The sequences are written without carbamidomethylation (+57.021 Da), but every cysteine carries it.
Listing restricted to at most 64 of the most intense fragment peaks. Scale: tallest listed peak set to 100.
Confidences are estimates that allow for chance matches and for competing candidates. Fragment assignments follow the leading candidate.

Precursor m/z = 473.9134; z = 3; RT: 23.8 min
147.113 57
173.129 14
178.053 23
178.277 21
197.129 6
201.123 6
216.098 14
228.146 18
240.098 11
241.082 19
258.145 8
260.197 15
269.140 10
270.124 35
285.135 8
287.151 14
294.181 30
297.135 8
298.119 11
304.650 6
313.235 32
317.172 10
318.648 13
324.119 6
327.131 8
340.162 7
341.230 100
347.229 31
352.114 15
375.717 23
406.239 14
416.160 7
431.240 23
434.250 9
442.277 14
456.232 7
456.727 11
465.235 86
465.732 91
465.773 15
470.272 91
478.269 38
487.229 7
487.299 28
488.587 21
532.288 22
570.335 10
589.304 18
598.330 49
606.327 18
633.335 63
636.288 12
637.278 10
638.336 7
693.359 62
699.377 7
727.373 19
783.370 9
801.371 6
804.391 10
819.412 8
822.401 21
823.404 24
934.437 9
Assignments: 147.113 -> y1 | 260.197 -> y2 | 347.229 -> y3 | 478.269 -> y4 | 606.327 -> y5 | 693.359 -> y6 | 822.401 -> y7 | 228.146 -> b2 | 341.230 -> b3 | 470.272 -> b4 | 598.330 -> b5 | 727.373 -> b6 | 589.304 -> y5-NH3 | 804.391 -> y7-H2O | 313.235 -> a3 | 442.277 -> a4 | 570.335 -> a5 | 699.377 -> a6 | 173.129 -> int. SL-CO | 201.123 -> int. SL | 216.098 -> int. SQ
Interpretation: RAIEQESQMSLK (prob. 99%)
Molecular formula: C58H102N18O21S | Theoretical neutral mass: 1418.7188 Da | Share of listed intensity explained: 45% | Bond coverage: 10 of 11 | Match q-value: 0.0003 | Source protein: PMS1 protein homolog 1 (PMS1, P54277) | Residues: 637-648 | Observed mass: 1418.718 Da

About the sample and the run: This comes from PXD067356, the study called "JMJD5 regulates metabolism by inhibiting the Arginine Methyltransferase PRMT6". Species listed for the study: Homo sapiens and Mus musculus. Recorded for this sample: genotype: JMJD5 wild type. Enzymatic digestion was performed using trypsin. The measurements used Orbitrap Fusion Lumos as the mass spectrometer and HCD for fragmentation.